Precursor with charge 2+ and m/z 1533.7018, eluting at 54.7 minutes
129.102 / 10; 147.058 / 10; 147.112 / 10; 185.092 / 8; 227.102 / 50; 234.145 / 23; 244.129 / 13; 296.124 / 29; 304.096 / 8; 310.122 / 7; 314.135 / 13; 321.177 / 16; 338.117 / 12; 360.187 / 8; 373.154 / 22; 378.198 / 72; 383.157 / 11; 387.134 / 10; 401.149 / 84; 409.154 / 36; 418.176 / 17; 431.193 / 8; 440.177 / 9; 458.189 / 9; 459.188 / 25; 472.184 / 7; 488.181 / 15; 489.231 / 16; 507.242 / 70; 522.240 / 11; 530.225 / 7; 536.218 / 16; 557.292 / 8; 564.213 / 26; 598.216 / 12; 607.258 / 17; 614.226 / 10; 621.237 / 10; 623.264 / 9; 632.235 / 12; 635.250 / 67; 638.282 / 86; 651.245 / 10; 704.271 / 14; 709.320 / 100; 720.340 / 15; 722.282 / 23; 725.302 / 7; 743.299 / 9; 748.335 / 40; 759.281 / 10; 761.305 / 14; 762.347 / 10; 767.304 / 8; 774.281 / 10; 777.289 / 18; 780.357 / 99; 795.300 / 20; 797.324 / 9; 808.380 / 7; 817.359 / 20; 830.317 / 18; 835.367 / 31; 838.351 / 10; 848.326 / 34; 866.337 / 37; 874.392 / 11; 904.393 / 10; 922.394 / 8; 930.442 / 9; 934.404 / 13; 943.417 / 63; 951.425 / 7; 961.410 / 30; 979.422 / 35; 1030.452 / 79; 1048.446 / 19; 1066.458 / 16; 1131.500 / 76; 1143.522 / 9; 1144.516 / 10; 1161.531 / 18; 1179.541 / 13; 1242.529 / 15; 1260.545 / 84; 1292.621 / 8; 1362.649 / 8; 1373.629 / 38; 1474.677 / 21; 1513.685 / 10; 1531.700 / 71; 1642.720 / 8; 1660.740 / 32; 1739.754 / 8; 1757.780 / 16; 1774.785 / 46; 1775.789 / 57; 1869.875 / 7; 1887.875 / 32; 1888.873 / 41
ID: GSSPEC(pam)YAISLLNEGTIETSYAAMEGSSK
Confidence in the match: 90%
PTMs: propionamide on C6
Theoretical neutral mass: 3065.3845 Da
Bonds covered: 24 of 28
Residues whose order the peaks leave open: G1-E5
Annotated peaks: 147.112 y_1, 234.145 y_2, 321.177 y_3, 378.198 y_4, 507.242 y_5, 638.282 y_6, 709.320 y_7, 780.357 y_8, 943.417 y_9, 1030.452 y_10, 1131.500 y_11, 1260.545 y_12, 1373.629 y_13, 1474.677 y_14, 1531.700 y_15, 1660.740 y_16, 1774.785 y_17, 1887.875 y_18, 458.189 b_5, 632.235 b_6, 795.300 b_7, 866.337 b_8, 979.422 b_9, 1066.458 b_10, 1179.541 b_11, 1292.621 b_12, 129.102 y_1-H2O, 360.187 y_4-H2O, 489.231 y_5-H2O, 762.347 y_8-H2O, 1242.529 y_12-H2O, 1513.685 y_15-H2O, 1642.720 y_16-H2O, 440.177 b_5-H2O, 614.226 b_6-H2O, 777.289 b_7-H2O, 848.326 b_8-H2O, 961.410 b_9-H2O, 1048.446 b_10-H2O, 1161.531 b_11-H2O, 767.304 a_7, 951.425 a_9, 185.092 int SP, 227.102 int PE, 296.124 int SPE-H2O, 304.096 int EC(pam), 310.122 int C(pam)Y-CO, 314.135 int SPE, 338.117 int C(pam)Y, 401.149 int PEC(pam), 409.154 int C(pam)YA, 488.181 int SPEC(pam), 522.240 int C(pam)YAI, 564.213 int PEC(pam)Y, 635.250 int PEC(pam)YA, 748.335 int PEC(pam)YAI, 1775.789 y_17 isotope, 1888.873 y_18 isotope

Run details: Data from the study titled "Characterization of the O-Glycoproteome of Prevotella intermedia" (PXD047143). The sample derives from Prevotella intermedia ATCC 25611 = DSM 20706. Sample details: strain: ATCC 25611. The digesting enzyme was trypsin. Instrument: Orbitrap Fusion Lumos.